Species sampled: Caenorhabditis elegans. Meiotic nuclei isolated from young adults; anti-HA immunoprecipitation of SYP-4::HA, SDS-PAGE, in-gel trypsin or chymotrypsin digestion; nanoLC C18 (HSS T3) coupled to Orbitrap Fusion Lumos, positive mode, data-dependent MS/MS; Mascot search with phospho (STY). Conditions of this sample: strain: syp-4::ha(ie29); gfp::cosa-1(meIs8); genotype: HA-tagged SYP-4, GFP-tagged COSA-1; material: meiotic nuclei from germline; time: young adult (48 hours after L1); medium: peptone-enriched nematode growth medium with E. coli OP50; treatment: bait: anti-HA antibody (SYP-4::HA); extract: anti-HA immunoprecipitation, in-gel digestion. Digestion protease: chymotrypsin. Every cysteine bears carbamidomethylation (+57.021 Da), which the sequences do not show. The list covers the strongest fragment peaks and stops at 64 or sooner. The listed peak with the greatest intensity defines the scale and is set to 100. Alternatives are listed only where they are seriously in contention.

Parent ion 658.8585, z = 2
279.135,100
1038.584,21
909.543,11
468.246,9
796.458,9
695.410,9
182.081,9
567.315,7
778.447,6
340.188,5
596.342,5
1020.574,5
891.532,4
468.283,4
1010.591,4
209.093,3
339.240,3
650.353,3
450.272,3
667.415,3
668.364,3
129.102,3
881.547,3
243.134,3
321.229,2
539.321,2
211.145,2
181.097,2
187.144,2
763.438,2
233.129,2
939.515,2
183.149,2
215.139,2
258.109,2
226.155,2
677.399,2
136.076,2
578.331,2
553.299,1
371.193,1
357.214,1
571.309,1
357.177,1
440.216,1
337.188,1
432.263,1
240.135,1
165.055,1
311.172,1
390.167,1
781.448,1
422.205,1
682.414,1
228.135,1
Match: KPLEQVTLEPY, probability 99%
Mods: none
Formula: C61H97N13O19
Calculated monoisotopic mass: 1315.7024 Da
Error: +0.1 ppm
Share of listed intensity explained: 88%
Cleavages seen: 9 of 10
Observed mass: 1315.702 Da
Annotated peaks: 136.076 is Y immonium, 182.081 is y1, 183.149 is int PL-CO, 187.144 is int TL-CO, 211.145 is int PL, 215.139 is int TL, 226.155 is b2, 228.135 is int QV, 243.134 is int LE, 258.109 is int EQ, 279.135 is y2, 321.229 is b3-H2O, 339.240 is b3, 340.188 is int PLE, 357.177 is int EQV, 371.193 is int LEQ, 390.167 is y3-H2O, 450.272 is b4-H2O, 468.246 is int PLEQ, 468.283 is b4, 567.315 is int PLEQV, 578.331 is b5-H2O, 596.342 is b5, 667.415 is a6, 668.364 is int PLEQVT, 677.399 is b6-H2O, 695.410 is b6, 778.447 is b7-H2O, 796.458 is b7, 881.547 is a8, 891.532 is b8-H2O, 909.543 is b8, 1010.591 is a9, 1020.574 is b9-H2O, 1038.584 is b9